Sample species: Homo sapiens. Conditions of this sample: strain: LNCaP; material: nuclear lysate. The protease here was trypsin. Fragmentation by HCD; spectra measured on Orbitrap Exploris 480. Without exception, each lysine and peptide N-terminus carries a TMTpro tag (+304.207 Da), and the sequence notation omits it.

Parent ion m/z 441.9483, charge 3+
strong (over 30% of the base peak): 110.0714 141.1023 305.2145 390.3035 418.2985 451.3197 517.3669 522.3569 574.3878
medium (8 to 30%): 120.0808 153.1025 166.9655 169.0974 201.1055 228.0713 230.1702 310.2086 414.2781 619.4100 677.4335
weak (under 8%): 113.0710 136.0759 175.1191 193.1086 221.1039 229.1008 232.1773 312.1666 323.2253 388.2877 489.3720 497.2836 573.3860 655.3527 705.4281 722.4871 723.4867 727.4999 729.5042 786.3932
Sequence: LVGMPAK [99%]
Calculated monoisotopic mass: 1322.8241 Da
Matched intensity: 73%
Bonds covered: 6 of 6
Species: Homo sapiens
Marked peaks: {"y1": 451.32, "y2": 522.36, "y3": 619.41, "y3++": 310.21, "b1": 418.30, "b2": 517.37, "b3": 574.39, "b4": 705.43, "a1": 390.30, "a2": 489.37, "a4": 677.43, "int(PA-CO)": 141.10, "int(PA)": 169.10, "int(MP-CO)": 201.11, "int(MP)": 229.10, "whole tag": 305.21}